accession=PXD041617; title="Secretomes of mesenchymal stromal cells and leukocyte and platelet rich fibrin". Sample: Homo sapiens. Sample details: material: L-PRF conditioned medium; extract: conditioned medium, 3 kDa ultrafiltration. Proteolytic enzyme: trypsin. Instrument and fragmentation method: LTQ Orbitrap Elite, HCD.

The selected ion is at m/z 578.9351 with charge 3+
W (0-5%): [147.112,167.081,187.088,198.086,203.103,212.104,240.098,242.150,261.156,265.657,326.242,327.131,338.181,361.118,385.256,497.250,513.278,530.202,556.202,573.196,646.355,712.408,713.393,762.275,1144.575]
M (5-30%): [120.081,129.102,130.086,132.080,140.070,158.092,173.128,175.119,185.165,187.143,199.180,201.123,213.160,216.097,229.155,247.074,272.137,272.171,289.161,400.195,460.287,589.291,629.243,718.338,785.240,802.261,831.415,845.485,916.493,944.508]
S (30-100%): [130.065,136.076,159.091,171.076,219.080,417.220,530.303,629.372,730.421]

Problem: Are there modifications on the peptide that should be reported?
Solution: No.

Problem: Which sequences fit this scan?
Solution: DMNTENGGWTVIQNR
Assignment confidence: 99%

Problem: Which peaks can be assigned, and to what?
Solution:
- 530.303: y4
- 629.372: y5
- 730.421: y6
- 159.091: W immonium
- 219.080: a2
- 417.220: y3
- 175.119: y1
- 173.128: TV-CO internal
- 185.165: VI-CO internal
- 213.160: VI internal
- 289.161: y2
- 247.074: b2
- 201.123: TV internal
- 802.261: b8-NH3
- 916.493: y7
- 216.097: NT internal
- 158.092: y1-NH3
- 400.195: y3-NH3
- 272.137: y2-NH3
- 361.118: b3
- 1144.575: y10
- 265.657: y4++
- 198.086: NT-H2O internal
- 762.275: b7
- 513.278: y4-NH3
- 573.196: b5-H2O
- 712.408: y6-H2O
- 242.150: IQ internal
- 713.393: y6-NH3

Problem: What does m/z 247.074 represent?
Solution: Identity of m/z 247.074: b2 - the first 2 residues (DM), charge 1+.

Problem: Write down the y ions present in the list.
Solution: y1, y2, y3, y4, y5, y6, y7 and y10.

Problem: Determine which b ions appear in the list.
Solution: b2, b3 and b7.